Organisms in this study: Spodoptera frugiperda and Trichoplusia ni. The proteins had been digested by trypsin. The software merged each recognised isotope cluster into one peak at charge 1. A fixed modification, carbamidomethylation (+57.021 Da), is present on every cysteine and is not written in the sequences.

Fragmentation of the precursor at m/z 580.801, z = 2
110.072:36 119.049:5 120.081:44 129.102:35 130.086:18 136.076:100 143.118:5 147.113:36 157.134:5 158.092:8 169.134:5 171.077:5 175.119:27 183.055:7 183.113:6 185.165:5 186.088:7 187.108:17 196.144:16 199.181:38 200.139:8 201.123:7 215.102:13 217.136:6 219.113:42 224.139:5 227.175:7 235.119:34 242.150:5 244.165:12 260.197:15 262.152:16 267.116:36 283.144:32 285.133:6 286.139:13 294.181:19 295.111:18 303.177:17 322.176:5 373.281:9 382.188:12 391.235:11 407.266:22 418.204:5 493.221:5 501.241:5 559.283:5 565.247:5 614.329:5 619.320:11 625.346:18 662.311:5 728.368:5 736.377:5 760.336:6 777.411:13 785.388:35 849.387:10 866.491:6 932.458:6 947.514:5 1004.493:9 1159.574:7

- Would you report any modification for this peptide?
  No reportable modification.

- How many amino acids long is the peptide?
  Residue count: 9.

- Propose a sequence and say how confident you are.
  YMIQPHFPK (prob. 0.95)

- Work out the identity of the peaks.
  110.072 -> imm. H; 120.081 -> imm. F; 129.102 -> y1-H2O; 130.086 -> y1-NH3; 136.076 -> imm. Y; 147.113 -> y1; 244.165 -> y2; 267.116 -> a2; 295.111 -> b2; 382.188 -> int(PHF); 391.235 -> y3; 625.346 -> y5; 736.377 -> y6-NH3; 866.491 -> y7

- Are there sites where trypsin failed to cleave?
  The peptide contains none.

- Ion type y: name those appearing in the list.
  y1, y2, y3, y5 and y7.